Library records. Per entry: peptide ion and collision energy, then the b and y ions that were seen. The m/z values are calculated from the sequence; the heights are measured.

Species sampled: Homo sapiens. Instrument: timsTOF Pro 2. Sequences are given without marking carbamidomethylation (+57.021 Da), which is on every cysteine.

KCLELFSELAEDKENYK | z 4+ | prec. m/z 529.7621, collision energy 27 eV
398.695 763 y6^2+
498.735 748 y8^2+
531.260 681 b4
553.262 584 y4
555.277 553 y9^2+
619.799 548 y10^2+
644.344 999 b5
663.315 553 y11^2+
736.849 512 y12^2+
791.412 312 b6
796.384 251 y6
925.426 138 y7
996.463 364 y8

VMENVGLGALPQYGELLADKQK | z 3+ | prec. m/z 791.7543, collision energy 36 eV
231.116 361 b2
360.159 386 b3
403.266 180 y3
474.202 346 b4
518.293 240 y4
573.270 308 b5
582.817 213 y10^2+
589.330 299 y5
695.372 375 y12^2+
702.414 171 y6
743.376 126 b7
751.914 283 y13^2+
787.433 171 y14^2+
800.397 146 b8
815.499 310 y7
815.944 391 y15^2+
871.434 119 b9
872.486 135 y16^2+
900.996 999 y17^2+
944.541 43 y8
950.531 211 y18^2+
984.518 175 b10
1001.563 137 y9
1007.552 265 y19^2+
1072.073 566 y20^2+
1137.594 256 y21^2+
1164.626 263 y10
1209.630 105 b12
1292.684 150 y11
1372.693 220 b13
1389.737 144 y12
1630.880 148 y15

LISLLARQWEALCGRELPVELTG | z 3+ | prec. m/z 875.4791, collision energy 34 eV
427.292 332 b4
605.851 394 b10^2+
615.335 651 y6
697.911 419 b12^2+
949.009 307 b16^2+
1005.551 999 b17^2+
1103.612 278 b19^2+
1168.133 415 b20^2+
1224.675 444 b21^2+
1281.731 211 b11

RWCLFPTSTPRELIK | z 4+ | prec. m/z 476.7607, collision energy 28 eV
472.282 500 y8^2+
503.218 423 b3
571.332 999 y10^2+
616.302 417 b4
755.477 302 y6
763.371 362 b5
856.525 230 y7
943.557 856 y8
1044.605 313 y9

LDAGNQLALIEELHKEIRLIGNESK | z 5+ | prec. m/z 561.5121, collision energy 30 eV
229.118 614 b2
300.155 714 b3
324.172 776 y6^2+
471.220 999 b5
515.306 924 y9^2+
534.252 329 y5
579.828 496 y10^2+
599.278 447 b6
647.336 155 y6
712.362 589 b7
712.404 627 y12^2+
760.420 341 y7
768.946 310 y13^2+
783.400 403 b8
833.468 776 y14^2+
896.484 440 b9
897.989 794 y15^2+
916.521 168 y8
954.531 434 y16^2+
1029.605 478 y9
1046.592 56 y18^2+
1158.648 316 y10

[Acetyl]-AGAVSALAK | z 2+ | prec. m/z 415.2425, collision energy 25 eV
341.182 603 b4
489.303 568 y5
588.372 629 y6
612.335 999 b7
659.409 517 y7

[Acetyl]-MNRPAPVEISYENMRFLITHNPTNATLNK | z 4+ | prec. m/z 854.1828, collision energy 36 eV
429.738 999 y8^2+
612.292 650 b5
858.468 657 y8
937.456 417 b8
972.511 226 y9
1046.011 424 b17^2+
1153.077 616 b19^2+
1210.617 725 y11
1239.134 794 y21^2+

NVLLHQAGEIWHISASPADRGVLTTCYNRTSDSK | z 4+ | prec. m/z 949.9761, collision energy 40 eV
234.145 758 y2
327.203 999 b3
440.287 586 b4
699.867 972 b12^2+
705.404 517 b6
756.410 730 b13^2+
776.441 661 b7
1075.589 565 b10
1143.543 503 y21^2+
1200.085 523 y22^2+
1398.728 379 b12

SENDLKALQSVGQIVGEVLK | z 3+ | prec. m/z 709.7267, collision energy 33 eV
260.197 227 y2
331.125 369 b3
359.265 313 y3
443.274 424 y8^2+
446.152 338 b4
488.308 183 y4
500.259 307 b9^2+
543.775 400 b10^2+
545.329 999 y5
559.236 379 b5
593.309 493 b11^2+
621.820 386 b12^2+
628.864 172 y12^2+
644.398 517 y6
685.849 438 b13^2+
687.331 227 b6
757.482 251 y7
758.368 369 b7
791.925 410 b15^2+
820.436 186 b16^2+
841.514 413 y16^2+
871.452 141 b8
885.540 248 y8
934.492 455 b18^2+
942.562 682 y9
956.049 355 y18^2+
999.511 389 b9
1020.570 424 y19^2+
1041.630 286 y10
1086.543 296 b10
1128.662 217 y11
1185.611 224 b11
1256.721 114 y12

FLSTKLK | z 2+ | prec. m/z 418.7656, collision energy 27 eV
260.197 505 y2
261.160 487 b2
348.192 308 b3
388.292 282 y3
489.340 305 y4
576.372 999 y5
689.456 498 y6

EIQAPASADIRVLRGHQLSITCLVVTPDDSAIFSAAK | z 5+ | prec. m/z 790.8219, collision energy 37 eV
218.150 500 y2
371.193 404 b3
376.219 536 y4
442.230 431 b4
455.237 259 y9^2+
523.287 404 y5
561.277 999 y11^2+
611.801 586 y12^2+
636.372 177 y6
707.409 500 y7
794.441 245 y8
857.971 450 b16^2+
909.468 354 y9
978.542 395 b18^2+
1024.495 509 y10
1121.547 445 y11
1209.140 363 b22^2+
1222.595 350 y12
1251.669 95 b12
1321.663 568 y13

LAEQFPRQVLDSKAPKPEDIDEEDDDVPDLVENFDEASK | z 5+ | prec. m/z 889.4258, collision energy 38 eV
275.129 166 y5^2+
305.182 170 y3
405.685 195 y7^2+
434.225 150 y4
442.230 79 b4
470.206 203 y8^2+
519.741 117 y9^2+
535.293 152 b9^2+
549.251 129 y5
576.283 170 y10^2+
589.298 122 b5
591.835 254 b10^2+
649.349 130 b11^2+
682.322 999 y12^2+
686.351 208 b6
696.320 163 y6
792.431 196 b14^2+
810.363 166 y7
939.405 293 y8
1038.474 96 y9
1069.579 160 b9
1075.566 124 b19^2+
1151.558 134 y10
1182.663 43 b10
1254.142 84 b22^2+
1266.585 97 y11
1297.690 110 b11
1318.664 165 b23^2+
1363.638 89 y12
1376.177 15 b24^2+
1430.630 134 y25^2+
1512.817 124 b13

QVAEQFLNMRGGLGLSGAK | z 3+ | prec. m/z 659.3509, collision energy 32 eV
299.171 140 b3
362.203 229 y4
428.214 185 b4
475.287 211 y5
523.792 62 y11^2+
532.309 281 y6
580.814 382 y12^2+
637.356 544 y13^2+
645.393 146 y7
702.414 193 y8
703.341 216 b6
710.890 999 y14^2+
751.383 286 b14^2+
759.436 180 y9
774.919 302 y15^2+
839.441 338 y16^2+
874.959 968 y17^2+
915.470 140 b18^2+
915.537 104 y10
924.493 323 y18^2+
930.468 159 b8
1160.620 60 y12
1217.609 117 b10
1273.704 195 y13